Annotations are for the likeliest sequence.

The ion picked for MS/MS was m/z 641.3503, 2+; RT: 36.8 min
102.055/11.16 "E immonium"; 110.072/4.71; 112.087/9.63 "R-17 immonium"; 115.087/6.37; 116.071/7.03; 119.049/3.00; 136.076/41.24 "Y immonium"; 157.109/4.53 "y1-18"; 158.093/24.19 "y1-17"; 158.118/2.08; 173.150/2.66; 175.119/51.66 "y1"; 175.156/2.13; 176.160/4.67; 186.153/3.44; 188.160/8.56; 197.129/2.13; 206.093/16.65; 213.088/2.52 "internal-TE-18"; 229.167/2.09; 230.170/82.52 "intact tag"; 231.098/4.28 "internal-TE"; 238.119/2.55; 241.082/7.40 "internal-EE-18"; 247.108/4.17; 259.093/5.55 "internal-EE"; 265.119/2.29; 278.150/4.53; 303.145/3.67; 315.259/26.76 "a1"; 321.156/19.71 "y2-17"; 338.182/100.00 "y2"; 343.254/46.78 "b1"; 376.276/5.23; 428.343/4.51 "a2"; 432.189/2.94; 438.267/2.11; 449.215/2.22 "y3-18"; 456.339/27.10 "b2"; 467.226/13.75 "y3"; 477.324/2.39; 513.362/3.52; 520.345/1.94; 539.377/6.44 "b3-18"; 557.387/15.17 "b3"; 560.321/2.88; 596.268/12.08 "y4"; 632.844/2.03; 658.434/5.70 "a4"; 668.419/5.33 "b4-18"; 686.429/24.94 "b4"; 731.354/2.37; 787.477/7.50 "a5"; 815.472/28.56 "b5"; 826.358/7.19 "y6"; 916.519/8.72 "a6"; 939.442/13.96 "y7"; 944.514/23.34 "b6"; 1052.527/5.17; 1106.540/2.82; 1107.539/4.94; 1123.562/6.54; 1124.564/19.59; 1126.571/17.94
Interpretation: [TMT6plex]-LLTEEEYR (0.99)
Matched intensity: 80% | Bond coverage: 7 of 7 | Source protein: Nuclear envelope integral membrane protein 1 (Nemp1, Q6ZQE4) | Species: Mus musculus | Measured neutral mass: 1280.686 Da | Residues the ladder does not order: none

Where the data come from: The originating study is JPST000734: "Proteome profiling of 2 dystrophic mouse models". Sample organism: Mus musculus. Experimental condition: strain: C57BL/6 background; material: tibialis anterior muscle; health: mixed: healthy and Duchenne muscular dystrophy models; time: 80 weeks of age; multiplexed genotypes: wild type, mdx, mdx52 (3 mice each); fraction: IEF fraction 34. The sample was digested using trypsin. Instrument: Q Exactive, HCD.